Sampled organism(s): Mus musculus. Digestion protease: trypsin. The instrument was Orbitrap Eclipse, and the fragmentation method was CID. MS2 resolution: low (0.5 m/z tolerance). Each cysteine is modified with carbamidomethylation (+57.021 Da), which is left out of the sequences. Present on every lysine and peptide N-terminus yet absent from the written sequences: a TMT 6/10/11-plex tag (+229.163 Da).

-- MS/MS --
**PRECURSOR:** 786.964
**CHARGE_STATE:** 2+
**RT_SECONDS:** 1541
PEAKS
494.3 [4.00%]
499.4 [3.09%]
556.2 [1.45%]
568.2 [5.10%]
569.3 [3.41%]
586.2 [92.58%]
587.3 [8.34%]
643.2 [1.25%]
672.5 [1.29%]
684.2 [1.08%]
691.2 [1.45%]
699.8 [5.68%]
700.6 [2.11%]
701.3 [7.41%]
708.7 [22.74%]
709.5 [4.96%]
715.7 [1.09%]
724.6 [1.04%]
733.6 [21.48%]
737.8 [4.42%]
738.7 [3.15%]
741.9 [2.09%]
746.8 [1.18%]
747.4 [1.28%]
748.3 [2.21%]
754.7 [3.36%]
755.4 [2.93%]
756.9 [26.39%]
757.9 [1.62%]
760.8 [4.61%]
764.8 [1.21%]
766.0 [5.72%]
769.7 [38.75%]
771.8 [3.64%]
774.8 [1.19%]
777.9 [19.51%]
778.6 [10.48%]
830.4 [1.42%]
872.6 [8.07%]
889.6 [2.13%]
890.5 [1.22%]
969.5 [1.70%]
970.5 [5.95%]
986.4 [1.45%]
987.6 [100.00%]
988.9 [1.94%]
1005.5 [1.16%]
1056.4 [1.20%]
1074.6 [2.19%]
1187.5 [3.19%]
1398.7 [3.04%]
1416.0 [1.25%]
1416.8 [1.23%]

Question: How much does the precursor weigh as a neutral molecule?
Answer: First m/z − 1.00728, then × 2: 1571.913 Da.

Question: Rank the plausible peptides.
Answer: RKEDSPNLR
Certainty: 0.99

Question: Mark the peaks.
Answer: 499.4: y4; 586.2: y5; 701.3: y6; 1187.5: y8; 872.6: b3; 987.6: b4; 494.3: b4²⁺; 1074.6: b5; 1398.7: b8; 568.2: y5-H2O; 970.5: b4-NH3; 777.9: prec-H2O²⁺; 587.3: y5 iso1

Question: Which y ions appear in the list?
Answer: y4, y5, y6 and y8.

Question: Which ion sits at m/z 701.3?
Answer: The ion y6 accounts for m/z 701.3: the last 6 residues (DSPNLR), charge 1+.

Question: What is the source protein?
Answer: Glutathione S-transferase omega-1 (Gsto1, O09131), residues 135 to 143.